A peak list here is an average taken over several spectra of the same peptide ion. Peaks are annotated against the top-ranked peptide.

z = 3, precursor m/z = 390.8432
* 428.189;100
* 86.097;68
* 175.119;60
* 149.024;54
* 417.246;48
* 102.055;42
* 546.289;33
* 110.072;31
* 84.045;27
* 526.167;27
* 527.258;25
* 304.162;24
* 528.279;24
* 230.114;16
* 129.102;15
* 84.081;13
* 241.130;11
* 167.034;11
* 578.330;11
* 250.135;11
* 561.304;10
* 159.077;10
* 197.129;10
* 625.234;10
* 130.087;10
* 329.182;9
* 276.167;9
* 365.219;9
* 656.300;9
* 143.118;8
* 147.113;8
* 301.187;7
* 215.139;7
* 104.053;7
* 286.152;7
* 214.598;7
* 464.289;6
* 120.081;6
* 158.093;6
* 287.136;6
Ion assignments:
- Imm-E-H2O, 84.045
- Imm-L/I, 86.097
- Imm-E, 102.055
- y1-NH3, 158.093
- y1, 175.119
- b4-H3PO4++, 214.598
- y2-H2O, 286.152
- y2-NH3, 287.136
- y2, 304.162
- y3, 417.246
- b4-H3PO4, 428.189
- b4, 526.167
- b5-H3PO4, 527.258
- y4-H2O, 528.279
- y4, 546.289
- b5, 625.234
- b6-H3PO4, 656.300
Best hit: S[Phospho]RSDVELER
Posterior probability: 50%
Runners-up: SRS[Phospho]DVELER (45%)
From protein: GMP reductase (guaC, P60560); Organism: Escherichia coli

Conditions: In terms of species, the sample is from Escherichia coli. Frag. method: HCD.